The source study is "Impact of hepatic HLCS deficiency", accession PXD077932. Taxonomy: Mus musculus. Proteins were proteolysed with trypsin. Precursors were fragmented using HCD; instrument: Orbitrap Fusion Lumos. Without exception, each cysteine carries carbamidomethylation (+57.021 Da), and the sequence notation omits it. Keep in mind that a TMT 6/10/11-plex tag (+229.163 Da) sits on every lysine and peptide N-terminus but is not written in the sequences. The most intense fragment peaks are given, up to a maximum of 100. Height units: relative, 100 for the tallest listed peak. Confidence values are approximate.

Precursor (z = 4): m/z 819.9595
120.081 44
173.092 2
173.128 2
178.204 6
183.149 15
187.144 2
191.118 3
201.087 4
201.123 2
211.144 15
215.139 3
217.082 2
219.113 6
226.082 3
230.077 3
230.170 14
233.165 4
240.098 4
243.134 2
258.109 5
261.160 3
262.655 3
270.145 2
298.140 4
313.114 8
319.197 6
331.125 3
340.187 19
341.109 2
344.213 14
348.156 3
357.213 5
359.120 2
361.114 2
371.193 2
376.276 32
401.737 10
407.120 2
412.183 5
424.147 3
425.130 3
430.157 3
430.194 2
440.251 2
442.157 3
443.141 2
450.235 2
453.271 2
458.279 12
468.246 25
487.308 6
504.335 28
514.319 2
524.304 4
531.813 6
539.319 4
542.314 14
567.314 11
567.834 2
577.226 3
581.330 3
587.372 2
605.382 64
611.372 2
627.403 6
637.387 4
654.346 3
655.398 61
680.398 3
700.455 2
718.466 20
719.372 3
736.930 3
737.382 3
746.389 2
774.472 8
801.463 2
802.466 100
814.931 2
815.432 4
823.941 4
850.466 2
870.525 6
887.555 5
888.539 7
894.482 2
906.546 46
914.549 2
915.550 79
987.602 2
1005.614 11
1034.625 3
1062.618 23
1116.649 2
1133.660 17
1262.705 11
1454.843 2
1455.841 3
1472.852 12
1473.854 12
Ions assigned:
ion	m/z
b5	802.466
b6	915.550
y3	605.382
b4	655.398
y6	906.546
imm(F)	120.081
y1	376.276
y2	504.335
internal PLEQ	468.246
b7	1062.618
y4	718.466
internal PLE	340.187
b8	1133.660
internal IP	211.144
internal IP-CO	183.149
b3	542.314
whole tag	230.170
b1	344.213
y11 13C	1473.854
y11	1472.852
b9	1262.705
y7	1005.614
internal PLEQV	567.314
a5	774.472
internal NDT-H2O	313.114
y6-H2O	888.539
y2-NH3	487.308
a4	627.403
internal FA	219.113
a6	887.555
internal EQ	258.109
internal EQ-H2O	240.098
internal AE	201.087
internal LF-CO	233.165
b3-H2O	524.304
b4-H2O	637.387
internal ND	230.077
internal FA-CO	191.118
internal AEND	430.157
internal LF	261.160
internal PLEQVS	654.346
internal FAE	348.156
internal NDT	331.125
y11-H2O 13C	1455.841
a7	1034.625
internal TL	215.139
y11^2	736.930
y4-H2O	700.455
internal LEQ	371.193
internal NDTV	430.194
internal IPLE	453.271
internal DT	217.082
y3-H2O	587.372
internal END	359.120
internal END-H2O	341.109
internal TV-CO	173.128
internal TL-CO	187.144
a3	514.319
internal AE-CO	173.092
y11-H2O	1454.843
internal TV	201.123
y7-H2O	987.602
internal LE	243.134
Peptide: NPTLFIFAENDTVIPLEQVSTLTQK
Match probability: 0.99
Calculated monoisotopic mass: 3275.8059 Da
Share of listed intensity explained: 86%
Cleavages seen: 15 of 24
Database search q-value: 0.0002
Source protein: Carboxymethylenebutenolidase homolog (Cmbl, Q8R1G2)
Residues: 169-193
Observed mass: 3275.809 Da